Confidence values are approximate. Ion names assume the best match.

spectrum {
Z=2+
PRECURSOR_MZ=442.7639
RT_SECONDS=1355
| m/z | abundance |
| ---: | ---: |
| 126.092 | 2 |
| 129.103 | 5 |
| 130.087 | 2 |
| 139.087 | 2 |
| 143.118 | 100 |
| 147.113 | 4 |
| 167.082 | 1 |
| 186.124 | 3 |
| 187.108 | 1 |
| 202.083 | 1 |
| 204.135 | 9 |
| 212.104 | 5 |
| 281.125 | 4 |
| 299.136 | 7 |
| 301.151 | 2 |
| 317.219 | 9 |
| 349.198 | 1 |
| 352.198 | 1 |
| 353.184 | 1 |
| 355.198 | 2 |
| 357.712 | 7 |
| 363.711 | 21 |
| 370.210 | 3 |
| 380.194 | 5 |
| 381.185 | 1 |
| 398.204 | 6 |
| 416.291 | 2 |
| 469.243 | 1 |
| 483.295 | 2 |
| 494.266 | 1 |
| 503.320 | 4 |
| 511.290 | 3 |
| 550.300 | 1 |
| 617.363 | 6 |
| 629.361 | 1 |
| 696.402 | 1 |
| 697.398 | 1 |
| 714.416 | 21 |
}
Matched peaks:
  147.113 y1 +K
  204.135 y2 +G
  317.219 y3 +L
  416.291 y4 +V
  503.320 y5 +S
  617.363 y6 +N
  714.416 y7 +P
  357.712 y7 2+
  469.243 b4
  129.103 y1-H2O
  130.087 y1-NH3
  186.124 y2-H2O
  187.108 y2-NH3
  696.402 y7-H2O
  349.198 y7-NH3 2+
  550.300 b5-H2O
  143.118 a1
  202.083 internal-NS
  212.104 internal-PN
  281.125 internal-PNS-H2O
  299.136 internal-PNS
  301.151 internal-NSV
  398.204 internal-PNSV
  511.290 internal-PNSVL
Call: [Carbamidomethyl]-LPNSVLGK - good
Calculated monoisotopic mass: 883.5127 Da; Mass error: +0.6 ppm; Bond coverage: 7 of 7; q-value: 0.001; Observed mass: 883.513 Da

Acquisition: The sample is from Homo sapiens. The sample: strain: HEK293T; material: cell lysate; genotype: Flag empty vector; treatment: bait: none (Flag empty vector control); extract: anti-FLAG M2 immunoprecipitation, whole gel lane. Enzymatic digestion was performed using trypsin. MS instrument: Q Exactive HF | fragmentation: HCD.